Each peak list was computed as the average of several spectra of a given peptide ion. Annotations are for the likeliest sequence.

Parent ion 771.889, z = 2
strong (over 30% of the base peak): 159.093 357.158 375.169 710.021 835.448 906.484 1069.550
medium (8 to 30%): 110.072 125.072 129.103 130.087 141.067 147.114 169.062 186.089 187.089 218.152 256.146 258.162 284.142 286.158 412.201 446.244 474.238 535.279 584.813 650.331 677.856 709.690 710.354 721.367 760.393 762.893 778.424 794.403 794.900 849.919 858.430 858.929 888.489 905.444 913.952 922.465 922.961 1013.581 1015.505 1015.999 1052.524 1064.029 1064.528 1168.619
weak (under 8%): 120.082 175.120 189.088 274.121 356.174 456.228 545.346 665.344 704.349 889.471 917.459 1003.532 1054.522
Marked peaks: 120.082 = imm(F), 129.103 = y1-H2O, 130.087 = y1-NH3, 147.114 = y1, 159.093 = imm(W), 189.088 = b2, 218.152 = y2, 258.162 = WV-CO internal, 274.121 = SW internal, 286.158 = WV internal, 357.158 = b3-H2O, 375.169 = b3, 446.244 = a4, 456.228 = b4-H2O, 474.238 = b4, 535.279 = y10 2+, 584.813 = y11 2+, 650.331 = y6, 677.856 = y12 2+, 721.367 = y13 2+, 762.893 = p-H2O 2+, 778.424 = y7, 835.448 = y8, 906.484 = y9, 1052.524 = y10-NH3, 1064.528 = b10, 1069.550 = y10, 1168.619 = y11
ID: TSWVYAGKGNNFAK
Confidence: high
Calculated monoisotopic mass: 1541.7627 Da; Explained intensity: 59%; Cleavages seen: 11 of 13; Taxon: Escherichia coli; Order taken from the database: G9-N10, N11-F12

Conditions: The specimen is from Escherichia coli. Method used for fragmentation: HCD.